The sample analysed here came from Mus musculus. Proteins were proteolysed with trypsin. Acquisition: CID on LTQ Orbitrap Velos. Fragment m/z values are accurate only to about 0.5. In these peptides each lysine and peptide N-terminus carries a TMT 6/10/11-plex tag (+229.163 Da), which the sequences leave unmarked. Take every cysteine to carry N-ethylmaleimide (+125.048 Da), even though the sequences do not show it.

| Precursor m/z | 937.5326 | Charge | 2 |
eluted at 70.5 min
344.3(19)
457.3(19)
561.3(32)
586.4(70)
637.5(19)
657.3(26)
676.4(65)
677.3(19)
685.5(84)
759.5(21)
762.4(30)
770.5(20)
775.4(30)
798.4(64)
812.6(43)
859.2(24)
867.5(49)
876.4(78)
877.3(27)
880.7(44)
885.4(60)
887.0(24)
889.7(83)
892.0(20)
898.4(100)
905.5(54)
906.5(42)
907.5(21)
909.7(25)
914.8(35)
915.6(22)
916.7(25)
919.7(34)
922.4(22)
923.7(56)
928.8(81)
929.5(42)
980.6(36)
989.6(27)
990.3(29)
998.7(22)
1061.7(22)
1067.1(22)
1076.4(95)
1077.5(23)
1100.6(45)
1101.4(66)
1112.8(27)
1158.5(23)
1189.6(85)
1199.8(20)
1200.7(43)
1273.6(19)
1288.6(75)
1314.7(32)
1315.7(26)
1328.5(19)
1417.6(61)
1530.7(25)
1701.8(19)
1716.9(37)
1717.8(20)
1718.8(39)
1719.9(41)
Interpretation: NIEVLSLNGCTK (almost certain)
Chemical formula: C76[13C]8H142N18[15N]2O25S
Calculated monoisotopic mass: 1873.0385 Da
Mass error: +6.5 ppm
Explained intensity: 38%
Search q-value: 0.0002
Protein: F-box/LRR-repeat protein 20 (Fbxl20, Q9CZV8)
Protein positions: 118-129
Measured neutral mass: 1873.051 Da
Order not shown by the fragments: G9-K12
Explained peaks: 344.3 (b1); 457.3 (b2); 586.4 (b3); 657.3 (a4); 685.5 (b4); 762.4 (y4); 798.4 (b5); 876.4 (y5); 877.3 (y5 13C); 885.4 (b6); 928.8 (precursor-H2O 2+); 989.6 (y6); 998.7 (b7); 1076.4 (y7); 1077.5 (y7 13C); 1189.6 (y8); 1288.6 (y9); 1417.6 (y10); 1530.7 (y11)